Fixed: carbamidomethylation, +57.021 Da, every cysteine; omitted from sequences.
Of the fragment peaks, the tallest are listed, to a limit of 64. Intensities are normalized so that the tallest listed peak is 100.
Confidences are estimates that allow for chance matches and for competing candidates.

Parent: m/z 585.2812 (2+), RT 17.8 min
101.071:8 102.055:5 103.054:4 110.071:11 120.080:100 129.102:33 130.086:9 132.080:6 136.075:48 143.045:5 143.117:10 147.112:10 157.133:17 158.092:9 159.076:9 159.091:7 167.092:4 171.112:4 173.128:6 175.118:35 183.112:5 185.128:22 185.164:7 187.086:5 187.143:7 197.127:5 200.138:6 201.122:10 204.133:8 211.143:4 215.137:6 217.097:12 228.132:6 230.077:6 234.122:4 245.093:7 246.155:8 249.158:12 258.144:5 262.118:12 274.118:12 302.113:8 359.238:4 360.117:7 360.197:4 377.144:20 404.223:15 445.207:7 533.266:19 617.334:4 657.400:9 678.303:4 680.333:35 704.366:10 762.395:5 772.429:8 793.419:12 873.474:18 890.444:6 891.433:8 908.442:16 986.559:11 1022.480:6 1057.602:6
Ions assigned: 175.118 (y1 +R) | 246.155 (y2 +A) | 404.223 (y4 +SA) | 533.266 (y5 +E) | 680.333 (y6 +F) | 793.419 (y7 +L) | 908.442 (y8 +D) | 1022.480 (y9 +N) | 262.118 (b2 +FN) | 377.144 (b3 +D) | 158.092 (y1-NH3) | 245.093 (b2-NH3) | 360.117 (b3-NH3) | 234.122 (a2) | 159.076 (internal SA) | 230.077 (internal ND) | 102.055 (immonium E) | 120.080 (immonium F)
Plausible peptides: {"FNDLFESAAR": "99%"}
Modified residues: none
Elemental formula: C52H76N14O17
Mass error: -2.9 ppm
Share of listed intensity explained: 43%
Bond coverage: 8 of 9
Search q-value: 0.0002
Likely interfering peptide: IALTDNALIAR (2+), giving 185.128 (b2) | 359.238 (y3) | 657.400 (y6) | 772.429 (y7) | 873.474 (y8) | 986.559 (y9) | 1057.602 (y10)

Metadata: Proteolysis: trypsin. MS instrument: Q Exactive HF | fragmentation: HCD.